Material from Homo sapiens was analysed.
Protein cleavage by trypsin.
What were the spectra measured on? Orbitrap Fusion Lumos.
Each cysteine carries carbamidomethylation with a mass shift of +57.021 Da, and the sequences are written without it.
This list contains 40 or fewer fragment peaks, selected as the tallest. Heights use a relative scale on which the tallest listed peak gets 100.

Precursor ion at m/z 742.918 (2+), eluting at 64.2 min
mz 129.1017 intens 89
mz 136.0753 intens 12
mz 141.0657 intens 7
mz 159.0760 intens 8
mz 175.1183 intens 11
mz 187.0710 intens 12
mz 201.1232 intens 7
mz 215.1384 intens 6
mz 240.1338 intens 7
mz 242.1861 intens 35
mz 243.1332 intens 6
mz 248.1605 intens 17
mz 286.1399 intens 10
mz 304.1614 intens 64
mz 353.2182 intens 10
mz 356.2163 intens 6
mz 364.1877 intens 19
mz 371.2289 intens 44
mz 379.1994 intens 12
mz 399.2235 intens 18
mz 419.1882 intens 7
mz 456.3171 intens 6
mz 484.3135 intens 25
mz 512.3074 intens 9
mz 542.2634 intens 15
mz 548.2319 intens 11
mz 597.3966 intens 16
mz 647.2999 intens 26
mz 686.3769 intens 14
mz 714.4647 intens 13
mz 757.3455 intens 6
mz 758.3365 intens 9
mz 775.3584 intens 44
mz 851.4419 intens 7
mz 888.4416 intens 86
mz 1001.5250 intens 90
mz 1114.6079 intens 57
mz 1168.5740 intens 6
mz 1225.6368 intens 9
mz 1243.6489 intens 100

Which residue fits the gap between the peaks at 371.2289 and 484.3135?
The gap comes to 113.0846. The residue that fits is leucine or isoleucine (L/I), residue mass 113.0841.

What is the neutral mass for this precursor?
By the relation M = (m/z − 1.00728) × 2, M is 1483.821 Da.

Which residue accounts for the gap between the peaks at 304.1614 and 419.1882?
They sit 115.0268 apart, and that matches aspartate (D) (residue mass 115.0269).

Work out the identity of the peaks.
y1 at 175.1183 | y2 at 304.1614 | y3 at 419.1882 | y4 at 548.2319 | y5 at 647.2999 | y6 at 775.3584 | y7 at 888.4416 | y8 at 1001.5250 | y9 at 1114.6079 | y10 at 1243.6489 | y11++ at 686.3769 | b2 at 242.1861 | b3 at 371.2289 | b4 at 484.3135 | b5 at 597.3966 | y6-H2O at 757.3455 | y6-NH3 at 758.3365 | y10-H2O at 1225.6368 | b3-H2O at 353.2182 | a4 at 456.3171 | internal EI-CO at 215.1384 | internal EI at 243.1332 | internal EIL at 356.2163

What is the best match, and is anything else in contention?
#1 LKEILLQVEDER (99%)

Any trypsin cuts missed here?
1 skipped, after K2.

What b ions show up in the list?
b2, b3, b4 and b5.

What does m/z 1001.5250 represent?
m/z 1001.5250 = y8; the last 8 residues (LLQVEDER), charge 1+.

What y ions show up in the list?
y1, y2, y3, y4, y5, y6, y7, y8, y9, y10 and y11.